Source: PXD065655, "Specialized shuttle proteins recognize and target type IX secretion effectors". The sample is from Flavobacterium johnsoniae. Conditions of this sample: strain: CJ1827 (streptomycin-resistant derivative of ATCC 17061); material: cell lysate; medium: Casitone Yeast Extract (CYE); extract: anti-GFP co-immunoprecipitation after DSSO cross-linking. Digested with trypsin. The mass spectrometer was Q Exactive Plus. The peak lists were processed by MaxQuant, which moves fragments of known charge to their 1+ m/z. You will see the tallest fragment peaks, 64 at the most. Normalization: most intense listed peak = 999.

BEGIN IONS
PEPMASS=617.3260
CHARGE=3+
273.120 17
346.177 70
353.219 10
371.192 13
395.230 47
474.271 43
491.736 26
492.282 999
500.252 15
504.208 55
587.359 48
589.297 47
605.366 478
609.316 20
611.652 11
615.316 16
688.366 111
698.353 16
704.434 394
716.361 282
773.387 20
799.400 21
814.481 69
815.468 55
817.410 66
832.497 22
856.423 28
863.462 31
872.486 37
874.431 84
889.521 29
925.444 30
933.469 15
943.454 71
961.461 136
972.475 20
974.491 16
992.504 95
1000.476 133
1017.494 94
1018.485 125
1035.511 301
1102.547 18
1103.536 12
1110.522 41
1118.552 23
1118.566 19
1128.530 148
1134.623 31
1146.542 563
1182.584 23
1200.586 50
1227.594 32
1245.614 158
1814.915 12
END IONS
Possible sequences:
#1 [Carbamidomethyl]-GLGKSDTANLYAINDLK [doubtful, 35%]
Labelled peaks: b11(2+) = 589.297, precursor-17(3+) = 611.652, b6 = 615.316, a7 = 688.366, b7-18 = 698.353, b7 = 716.361, y10 = 1134.623